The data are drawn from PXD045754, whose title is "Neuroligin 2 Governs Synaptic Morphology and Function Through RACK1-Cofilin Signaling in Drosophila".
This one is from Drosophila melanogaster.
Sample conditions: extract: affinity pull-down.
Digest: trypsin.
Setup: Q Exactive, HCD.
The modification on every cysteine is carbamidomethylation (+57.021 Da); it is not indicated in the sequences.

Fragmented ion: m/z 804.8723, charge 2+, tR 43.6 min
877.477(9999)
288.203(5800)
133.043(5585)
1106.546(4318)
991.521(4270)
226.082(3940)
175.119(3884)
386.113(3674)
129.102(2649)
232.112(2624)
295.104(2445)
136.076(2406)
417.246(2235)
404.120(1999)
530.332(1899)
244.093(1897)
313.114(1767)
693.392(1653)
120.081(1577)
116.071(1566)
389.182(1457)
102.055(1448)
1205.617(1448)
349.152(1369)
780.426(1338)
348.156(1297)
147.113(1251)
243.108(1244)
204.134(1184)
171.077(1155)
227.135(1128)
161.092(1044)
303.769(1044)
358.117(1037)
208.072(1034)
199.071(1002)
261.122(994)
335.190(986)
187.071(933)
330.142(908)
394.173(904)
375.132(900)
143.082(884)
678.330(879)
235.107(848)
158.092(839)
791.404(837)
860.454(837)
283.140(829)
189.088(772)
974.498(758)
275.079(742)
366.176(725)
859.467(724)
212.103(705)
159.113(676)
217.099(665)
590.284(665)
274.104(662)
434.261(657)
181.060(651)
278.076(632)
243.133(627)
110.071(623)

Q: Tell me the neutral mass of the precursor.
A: Neutral mass: 1607.730 Da; formula: (m/z − 1.00728) × 2.

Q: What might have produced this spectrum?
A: ENCVDNPSYIEIR
Confidence: secure

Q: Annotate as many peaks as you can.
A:
m/z 102.06: a1
m/z 133.04: immonium C(cam)
m/z 136.08: immonium Y
m/z 158.09: y1-NH3
m/z 175.12: y1
m/z 212.10: int NP
m/z 226.08: b2-H2O
m/z 243.13: int IE
m/z 244.09: b2
m/z 275.08: int NC
m/z 288.20: y2
m/z 330.14: int PSY-H2O
m/z 348.16: int PSY
m/z 375.13: int CVD
m/z 386.11: b3-H2O
m/z 404.12: b3
m/z 417.25: y3
m/z 530.33: y4
m/z 590.28: int PSYIE
m/z 693.39: y5
m/z 780.43: y6
m/z 859.47: y7-H2O
m/z 860.45: y7-NH3
m/z 877.48: y7
m/z 974.50: y8-NH3
m/z 991.52: y8
m/z 1106.55: y9
m/z 1205.62: y10